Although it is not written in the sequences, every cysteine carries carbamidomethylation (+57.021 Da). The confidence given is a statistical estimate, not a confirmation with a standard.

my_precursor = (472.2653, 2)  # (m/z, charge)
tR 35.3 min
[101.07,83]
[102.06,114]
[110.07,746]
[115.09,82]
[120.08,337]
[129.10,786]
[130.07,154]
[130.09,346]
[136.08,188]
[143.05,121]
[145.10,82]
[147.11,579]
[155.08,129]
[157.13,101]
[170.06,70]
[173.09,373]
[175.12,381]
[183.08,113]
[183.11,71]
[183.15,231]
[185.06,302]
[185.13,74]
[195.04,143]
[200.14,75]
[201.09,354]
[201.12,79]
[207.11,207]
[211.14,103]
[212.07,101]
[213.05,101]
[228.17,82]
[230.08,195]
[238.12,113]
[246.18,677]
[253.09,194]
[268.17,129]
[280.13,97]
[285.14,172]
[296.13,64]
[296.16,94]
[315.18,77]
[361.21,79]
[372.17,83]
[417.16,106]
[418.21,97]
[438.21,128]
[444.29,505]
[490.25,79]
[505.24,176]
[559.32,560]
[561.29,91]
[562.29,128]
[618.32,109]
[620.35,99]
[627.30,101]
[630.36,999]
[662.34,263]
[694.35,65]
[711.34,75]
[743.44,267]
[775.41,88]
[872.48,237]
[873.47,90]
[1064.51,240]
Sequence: EAIADGLVR (about even); EAIADGIVR (about even)
Leucine and isoleucine cannot be told apart here.
Fragment assignments for the leading candidate:
630.36: y6
559.32: y5
444.29: y4
175.12: y1
173.09: a2
201.09: b2
743.44: y7
102.06: a1
183.08: b2-H2O

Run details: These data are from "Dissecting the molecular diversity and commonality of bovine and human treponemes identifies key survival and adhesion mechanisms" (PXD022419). Sample details: organism: Treponema pedis; material: cell pellet. Proteolysis was carried out with trypsin. Recorded on Q Exactive.